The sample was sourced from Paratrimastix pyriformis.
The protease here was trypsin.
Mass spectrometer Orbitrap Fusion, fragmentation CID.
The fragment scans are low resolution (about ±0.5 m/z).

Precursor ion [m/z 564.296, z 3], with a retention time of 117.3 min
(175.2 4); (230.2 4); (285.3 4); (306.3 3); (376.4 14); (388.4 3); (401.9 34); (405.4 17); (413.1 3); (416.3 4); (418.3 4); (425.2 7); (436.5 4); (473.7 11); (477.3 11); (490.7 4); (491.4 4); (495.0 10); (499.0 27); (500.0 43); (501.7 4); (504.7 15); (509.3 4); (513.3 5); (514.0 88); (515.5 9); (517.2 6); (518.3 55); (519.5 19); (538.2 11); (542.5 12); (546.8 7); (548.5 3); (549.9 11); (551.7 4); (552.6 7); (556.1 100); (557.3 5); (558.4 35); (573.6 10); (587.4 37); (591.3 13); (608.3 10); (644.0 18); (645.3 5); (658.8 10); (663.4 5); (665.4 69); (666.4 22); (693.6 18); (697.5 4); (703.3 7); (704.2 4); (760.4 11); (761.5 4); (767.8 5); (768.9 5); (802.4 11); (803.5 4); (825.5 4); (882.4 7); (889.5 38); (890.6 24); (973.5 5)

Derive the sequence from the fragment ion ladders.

With m/z 564.296 and charge 3+, the precursor has a neutral mass of 1689.866 Da.

y ions in order from the C-terminus, measured from water plus a proton (19.018):
y1 175.2: +156.2 = R
y2 306.3: +131.1 = M
y3 405.4: +99.1 = V
y4 518.3: +112.9 = L/I
y5 665.4: +147.1 = F
y6 802.4: +137.0 = H
Interval from the last y ion to the full peptide (MH+): 888.5 = a gap (residues unknown)

Reading the b ions from the N-terminus, with a proton (1.007) as the start:
b1 416.3: +415.3 = W with the terminal +229.16
b2 517.2: +100.9 = T
b3 703.3: +186.1 = W
b4 760.4: +57.1 = G
b5 889.5: +129.1 = E

(tmt)-WTWGEHFIVMR, calculated mass 1689.865 Da, is the peptide that was matched. The masses do not tell L from I, so that choice is not read from the ladders.

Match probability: 99%
Peak identities: y1 at 175.2, y2 at 306.3, y6^2 at 401.9, y3 at 405.4, b1 at 416.3, y8^2 at 495.0, b6-18^2 at 504.7, b6^2 at 514.0, b2 at 517.2, y4 at 518.3, y4 M+1 at 519.5, p-18^3 at 558.4, b7^2 at 587.4, b8^2 at 644.0, y5 at 665.4, y5 M+1 at 666.4, b9^2 at 693.6, b3 at 703.3, b3 M+1 at 704.2, b4 at 760.4, b4 M+1 at 761.5, y6 at 802.4, y6 M+1 at 803.5, b5 at 889.5, b5 M+1 at 890.6